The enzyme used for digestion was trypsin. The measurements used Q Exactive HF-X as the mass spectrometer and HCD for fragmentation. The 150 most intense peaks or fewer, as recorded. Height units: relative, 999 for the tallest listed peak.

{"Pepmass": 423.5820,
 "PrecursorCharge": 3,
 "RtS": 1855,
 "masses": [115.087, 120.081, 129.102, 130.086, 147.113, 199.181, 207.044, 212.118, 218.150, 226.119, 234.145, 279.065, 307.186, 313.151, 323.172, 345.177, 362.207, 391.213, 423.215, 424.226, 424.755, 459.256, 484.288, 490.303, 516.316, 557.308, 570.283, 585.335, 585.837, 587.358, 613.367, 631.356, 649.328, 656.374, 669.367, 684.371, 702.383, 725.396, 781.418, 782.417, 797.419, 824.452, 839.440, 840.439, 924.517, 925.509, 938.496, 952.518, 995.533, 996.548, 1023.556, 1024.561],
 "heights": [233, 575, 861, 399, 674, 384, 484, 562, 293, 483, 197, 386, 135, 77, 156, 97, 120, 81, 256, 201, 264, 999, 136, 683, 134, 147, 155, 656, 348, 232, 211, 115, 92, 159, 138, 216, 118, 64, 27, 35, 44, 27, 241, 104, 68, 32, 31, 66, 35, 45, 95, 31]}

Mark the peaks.
147.113 -> y_1, 218.150 -> y_2, 516.316 -> y_5, 613.367 -> y_6, 307.186 -> y_6²⁺, 585.335 -> y_11²⁺, 656.374 -> b_6, 824.452 -> b_8, 938.496 -> b_9, 130.086 -> y_1-NH3, 129.102 -> a_2, 585.837 -> y_11²⁺ M+1

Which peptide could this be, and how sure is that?
VGIRETPANLAK
Assignment confidence: firm, 99%
Could also be: none close
Probably mixed in: KTLFPPQPQSK (3+), giving 234.145 -> y_2, 459.256 -> y_4, 490.303 -> b_4, 587.358 -> b_5, 684.371 -> y_6, 781.418 -> y_7